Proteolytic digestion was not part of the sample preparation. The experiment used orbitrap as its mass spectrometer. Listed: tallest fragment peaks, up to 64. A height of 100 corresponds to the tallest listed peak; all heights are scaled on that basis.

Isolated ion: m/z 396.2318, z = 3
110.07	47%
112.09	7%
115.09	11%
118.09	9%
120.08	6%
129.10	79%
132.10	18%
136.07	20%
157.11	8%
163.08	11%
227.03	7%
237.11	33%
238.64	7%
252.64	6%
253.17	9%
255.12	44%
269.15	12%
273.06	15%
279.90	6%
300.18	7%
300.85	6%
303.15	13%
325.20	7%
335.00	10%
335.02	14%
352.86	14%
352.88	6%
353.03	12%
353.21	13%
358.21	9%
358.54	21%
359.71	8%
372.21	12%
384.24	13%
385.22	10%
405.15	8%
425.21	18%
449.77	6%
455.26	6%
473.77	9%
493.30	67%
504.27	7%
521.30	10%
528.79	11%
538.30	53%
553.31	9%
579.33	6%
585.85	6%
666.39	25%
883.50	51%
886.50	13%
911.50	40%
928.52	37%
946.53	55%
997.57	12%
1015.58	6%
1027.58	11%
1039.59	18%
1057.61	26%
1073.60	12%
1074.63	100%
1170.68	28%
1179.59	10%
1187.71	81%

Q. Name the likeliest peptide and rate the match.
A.
1. IRNHKYRSL: near certain

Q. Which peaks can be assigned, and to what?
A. 132.10 [y1]; 538.30 [y4]; 666.39 [y5]; 1073.60 [y8]; 358.54 [y8³⁺]; 384.24 [b3]; 521.30 [b4]; 325.20 [b5²⁺]; 358.21 [y3-NH3]; 528.79 [y8-NH3²⁺]; 253.17 [b2-NH3]; 504.27 [b4-NH3]; 252.64 [b4-NH3²⁺]; 493.30 [a4]; 110.07 [immonium H]; 112.09 [immonium R-NH3]; 136.07 [immonium Y]